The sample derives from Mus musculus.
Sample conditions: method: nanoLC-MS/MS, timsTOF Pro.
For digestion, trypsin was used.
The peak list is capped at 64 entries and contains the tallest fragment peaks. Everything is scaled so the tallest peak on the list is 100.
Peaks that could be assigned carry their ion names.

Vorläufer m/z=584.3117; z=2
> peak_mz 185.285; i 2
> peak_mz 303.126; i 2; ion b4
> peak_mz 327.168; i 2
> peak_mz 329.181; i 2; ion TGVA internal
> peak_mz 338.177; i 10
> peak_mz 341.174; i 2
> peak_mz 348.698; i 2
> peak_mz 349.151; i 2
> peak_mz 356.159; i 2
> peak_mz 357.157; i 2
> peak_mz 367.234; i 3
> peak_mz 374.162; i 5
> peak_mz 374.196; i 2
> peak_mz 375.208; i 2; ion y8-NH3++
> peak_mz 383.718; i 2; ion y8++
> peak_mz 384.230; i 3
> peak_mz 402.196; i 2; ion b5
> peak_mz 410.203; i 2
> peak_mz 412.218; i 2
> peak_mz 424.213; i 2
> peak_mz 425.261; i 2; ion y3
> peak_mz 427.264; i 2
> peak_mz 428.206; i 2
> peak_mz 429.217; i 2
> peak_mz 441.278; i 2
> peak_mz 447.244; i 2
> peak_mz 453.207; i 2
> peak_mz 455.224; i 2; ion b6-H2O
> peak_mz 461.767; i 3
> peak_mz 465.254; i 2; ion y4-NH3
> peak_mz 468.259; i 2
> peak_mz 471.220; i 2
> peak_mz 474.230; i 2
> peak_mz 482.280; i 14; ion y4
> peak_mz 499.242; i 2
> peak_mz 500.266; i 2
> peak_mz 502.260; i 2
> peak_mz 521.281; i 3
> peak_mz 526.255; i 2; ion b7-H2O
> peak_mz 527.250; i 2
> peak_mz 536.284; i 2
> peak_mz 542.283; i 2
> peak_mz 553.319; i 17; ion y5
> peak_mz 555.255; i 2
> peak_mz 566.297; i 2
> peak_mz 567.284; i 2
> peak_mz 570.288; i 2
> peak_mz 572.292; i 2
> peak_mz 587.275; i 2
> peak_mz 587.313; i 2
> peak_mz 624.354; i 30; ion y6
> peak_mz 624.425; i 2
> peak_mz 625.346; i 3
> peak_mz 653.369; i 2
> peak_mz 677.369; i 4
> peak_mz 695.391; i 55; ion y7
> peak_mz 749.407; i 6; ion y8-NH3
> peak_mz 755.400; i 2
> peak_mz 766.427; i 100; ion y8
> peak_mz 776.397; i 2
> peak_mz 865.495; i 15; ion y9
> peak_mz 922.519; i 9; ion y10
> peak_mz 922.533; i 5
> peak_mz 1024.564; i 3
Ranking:
1) GSTGVAAAAGLHR (confidence 99%)
Theoretical neutral mass: 1166.6156 Da; Matched intensity: 70%; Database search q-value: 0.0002; Precursor neutral mass: 1166.609 Da; Residues whose order the peaks leave open: G1-T3, L11-R13